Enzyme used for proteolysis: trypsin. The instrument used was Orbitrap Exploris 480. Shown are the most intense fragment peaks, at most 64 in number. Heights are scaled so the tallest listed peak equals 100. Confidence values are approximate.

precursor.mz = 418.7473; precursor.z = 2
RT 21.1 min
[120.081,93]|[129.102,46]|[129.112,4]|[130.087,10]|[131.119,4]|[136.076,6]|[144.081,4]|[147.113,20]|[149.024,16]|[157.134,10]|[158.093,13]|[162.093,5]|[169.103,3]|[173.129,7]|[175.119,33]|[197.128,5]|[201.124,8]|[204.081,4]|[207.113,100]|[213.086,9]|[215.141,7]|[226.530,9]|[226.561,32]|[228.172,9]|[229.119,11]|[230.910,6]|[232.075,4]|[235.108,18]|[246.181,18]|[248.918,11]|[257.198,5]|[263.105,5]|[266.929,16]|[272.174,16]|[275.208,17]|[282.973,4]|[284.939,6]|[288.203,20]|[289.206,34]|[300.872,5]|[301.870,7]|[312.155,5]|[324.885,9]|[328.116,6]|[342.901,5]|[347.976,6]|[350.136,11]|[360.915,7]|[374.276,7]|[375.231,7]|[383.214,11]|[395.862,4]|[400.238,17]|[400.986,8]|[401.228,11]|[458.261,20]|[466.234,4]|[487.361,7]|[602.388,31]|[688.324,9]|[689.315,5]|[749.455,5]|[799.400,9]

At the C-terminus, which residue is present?
It is lysine (K).

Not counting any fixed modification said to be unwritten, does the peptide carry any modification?
Modifications to report: none.

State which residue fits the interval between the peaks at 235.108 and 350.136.
Measured gap 115.028 versus residue mass 115.027: a match to aspartate (D).

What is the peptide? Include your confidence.
SFDIVKK
Reliability: 0.99
Runners-up: none found

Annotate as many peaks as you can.
120.081 = immonium F, 129.102 = y1-H2O, 130.087 = y1-NH3, 147.113 = y1, 207.113 = a2, 235.108 = b2, 257.198 = y2-H2O, 275.208 = y2, 350.136 = b3, 374.276 = y3, 375.231 = y6^2, 487.361 = y4, 602.388 = y5, 749.455 = y6

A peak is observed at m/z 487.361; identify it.
m/z 487.361 represents y4, namely the last 4 residues (IVKK), charge 1+.

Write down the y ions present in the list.
y1, y2, y3, y4, y5 and y6.

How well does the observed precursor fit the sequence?
The error is -0.4 ppm relative to the theoretical m/z of 418.7475.